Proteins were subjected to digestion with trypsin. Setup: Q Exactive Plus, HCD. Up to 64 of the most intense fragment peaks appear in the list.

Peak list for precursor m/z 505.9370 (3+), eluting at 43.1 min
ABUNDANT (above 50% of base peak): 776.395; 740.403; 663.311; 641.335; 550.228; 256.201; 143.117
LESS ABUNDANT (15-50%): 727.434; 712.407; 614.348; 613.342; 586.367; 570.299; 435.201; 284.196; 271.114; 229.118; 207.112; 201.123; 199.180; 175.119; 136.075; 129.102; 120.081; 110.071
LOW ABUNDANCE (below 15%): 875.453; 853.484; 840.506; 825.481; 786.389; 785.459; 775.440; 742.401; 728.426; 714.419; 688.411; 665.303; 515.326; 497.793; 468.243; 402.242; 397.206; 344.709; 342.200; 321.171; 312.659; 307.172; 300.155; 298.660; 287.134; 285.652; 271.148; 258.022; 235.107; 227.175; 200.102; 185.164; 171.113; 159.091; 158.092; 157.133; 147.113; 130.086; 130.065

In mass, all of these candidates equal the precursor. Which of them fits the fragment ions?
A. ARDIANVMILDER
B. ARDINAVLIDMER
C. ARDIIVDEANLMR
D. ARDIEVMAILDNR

B
The number of matched b and y ions is 6 for A, 11 for B, 1 for C and 1 for D.

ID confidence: 99%
Fragment matches: 143.117 [int AV-28], 158.092 [y1-17], 171.113 [int AV], 175.119 [y1], 199.180 [int LI-28], 201.123 [int DI-28], 227.175 [int LI], 229.118 [int DI], 284.196 [int AVL], 285.652 [b5(2+)], 287.134 [y2-17], 312.659 [b6-17(2+)], 321.171 [b6(2+)], 342.200 [int LID], 435.201 [y3], 550.228 [y4], 570.299 [b5], 613.342 [a6], 641.335 [b6], 663.311 [y5], 712.407 [a7], 740.403 [b7], 776.395 [y6], 853.484 [b8]